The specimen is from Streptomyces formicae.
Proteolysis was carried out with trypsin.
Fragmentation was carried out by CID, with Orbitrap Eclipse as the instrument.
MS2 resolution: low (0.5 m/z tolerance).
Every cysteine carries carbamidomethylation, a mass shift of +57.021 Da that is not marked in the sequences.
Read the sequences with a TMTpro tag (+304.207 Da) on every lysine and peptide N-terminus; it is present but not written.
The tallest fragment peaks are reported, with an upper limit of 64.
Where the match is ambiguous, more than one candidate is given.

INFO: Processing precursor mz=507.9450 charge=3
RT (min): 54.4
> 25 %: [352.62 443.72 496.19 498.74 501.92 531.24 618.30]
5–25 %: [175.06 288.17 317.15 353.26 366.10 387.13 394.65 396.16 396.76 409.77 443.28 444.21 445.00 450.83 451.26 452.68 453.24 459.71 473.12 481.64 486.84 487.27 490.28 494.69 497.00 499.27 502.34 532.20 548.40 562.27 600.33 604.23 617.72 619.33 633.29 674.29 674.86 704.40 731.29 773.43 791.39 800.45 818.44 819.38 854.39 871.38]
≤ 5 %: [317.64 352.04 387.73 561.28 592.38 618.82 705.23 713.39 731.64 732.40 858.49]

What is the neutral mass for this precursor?
The m/z less the proton mass (1.00728), all multiplied by 3, is 1520.813 Da.

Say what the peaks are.
496.19 → b7 2+
443.72 → b6-H2O 2+
618.30 → y5
501.92 → parent-H2O 3+
531.24 → y4
818.44 → y7
633.29 → b3
452.68 → b6 2+
674.29 → b10 2+
396.16 → b5 2+
387.13 → b5-H2O 2+
409.77 → y7 2+
562.27 → b2
731.29 → y6
704.40 → b4
366.10 → y6 2+
487.27 → b7-H2O 2+
288.17 → y2
791.39 → b5
175.06 → y1
819.38 → y7 iso1
532.20 → y4 iso1
871.38 → y8-H2O
617.72 → b9 2+
713.39 → y6-H2O
705.23 → b4 iso1

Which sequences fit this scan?
EQAASLSDQLR [0.99]

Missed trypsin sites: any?
Count: 0.

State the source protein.
uroporphyrinogen-III C-methyltransferase (J4032_02975, A0ABY3WDH3), residues 284 to 294 (not unique: other genes encoding it, 1).

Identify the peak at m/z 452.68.
The peak at m/z 452.68 belongs to b6 2+, i.e. the first 6 residues (EQAASL), charge 2+.